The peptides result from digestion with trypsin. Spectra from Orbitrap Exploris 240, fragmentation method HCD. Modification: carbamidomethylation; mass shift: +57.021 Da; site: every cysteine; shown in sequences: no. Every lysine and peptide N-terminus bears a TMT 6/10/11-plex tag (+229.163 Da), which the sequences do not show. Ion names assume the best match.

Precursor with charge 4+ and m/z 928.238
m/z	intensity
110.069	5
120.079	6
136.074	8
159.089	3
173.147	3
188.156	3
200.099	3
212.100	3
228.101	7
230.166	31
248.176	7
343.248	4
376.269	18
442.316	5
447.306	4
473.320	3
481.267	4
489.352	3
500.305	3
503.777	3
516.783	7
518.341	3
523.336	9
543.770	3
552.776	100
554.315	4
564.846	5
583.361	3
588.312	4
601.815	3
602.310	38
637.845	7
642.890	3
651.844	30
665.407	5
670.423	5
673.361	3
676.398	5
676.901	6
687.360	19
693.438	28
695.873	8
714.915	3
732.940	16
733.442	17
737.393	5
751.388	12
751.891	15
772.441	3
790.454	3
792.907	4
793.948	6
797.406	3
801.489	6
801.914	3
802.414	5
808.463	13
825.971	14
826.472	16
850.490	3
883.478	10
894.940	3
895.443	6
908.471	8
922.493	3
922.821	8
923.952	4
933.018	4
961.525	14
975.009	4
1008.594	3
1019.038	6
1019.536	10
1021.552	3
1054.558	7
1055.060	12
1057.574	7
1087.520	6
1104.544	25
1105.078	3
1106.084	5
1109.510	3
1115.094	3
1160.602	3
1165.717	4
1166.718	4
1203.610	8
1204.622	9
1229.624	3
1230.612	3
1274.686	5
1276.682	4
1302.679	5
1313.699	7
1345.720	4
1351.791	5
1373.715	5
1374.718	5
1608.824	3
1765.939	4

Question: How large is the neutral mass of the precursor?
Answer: M = (m/z − 1.00728) × 4 = 3708.923 Da.

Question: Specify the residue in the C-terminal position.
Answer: K, lysine.

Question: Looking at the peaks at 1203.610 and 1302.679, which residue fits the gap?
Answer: They sit 99.069 apart, and that matches valine (V) (residue mass 99.068).

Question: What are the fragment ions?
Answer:
  120.079 Imm-F
  136.074 Imm-Y
  159.089 Imm-W
  200.099 AQ internal
  230.166 whole tag
  376.269 y1
  500.305 b2
  523.336 y2
  543.770 b8-18^2+
  552.776 b8^2+
  554.315 b3-17
  583.361 y6^2+
  602.310 b9^2+
  651.844 b10^2+
  676.398 y7^2+
  676.901 y7^2+ isotope
  687.360 b11^2+
  693.438 y4
  732.940 y8^2+
  733.442 y8^2+ isotope
  751.388 b12^2+
  751.891 b12^2+ isotope
  772.441 DLWK internal
  790.454 y9^2+
  792.907 b13-18^2+
  801.914 b13^2+
  802.414 b13^2+ isotope
  808.463 y5
  825.971 y10^2+
  826.472 y10^2+ isotope
  883.478 y11^2+
  894.940 b15^2+
  895.443 b15^2+ isotope
  933.018 y12^2+
  961.525 y13^2+
  1019.038 y14^2+
  1019.536 y14^2+ isotope
  1054.558 y15^2+
  1055.060 y15^2+ isotope
  1087.520 b8-17
  1104.544 b8
  1105.078 y16^2+
  1160.602 y17-17^2+
  1165.717 y6
  1166.718 y6 isotope
  1203.610 b9
  1204.622 y18^2+
  1274.686 a10
  1302.679 b10
  1345.720 a11
  1351.791 y7
  1373.715 b11
  1374.718 b11 isotope

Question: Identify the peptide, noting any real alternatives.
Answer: NRAPTGYDVVAQTADGVDADLWKDGLFK (99%)

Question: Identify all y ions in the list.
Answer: y1, y2, y4, y5, y6, y7, y8, y9, y10, y11, y12, y13, y14, y15, y16 and y18.

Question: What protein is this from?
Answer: Multivesicular body subunit 12B (Mvb12b, Q6KAU4), residues 58 to 85.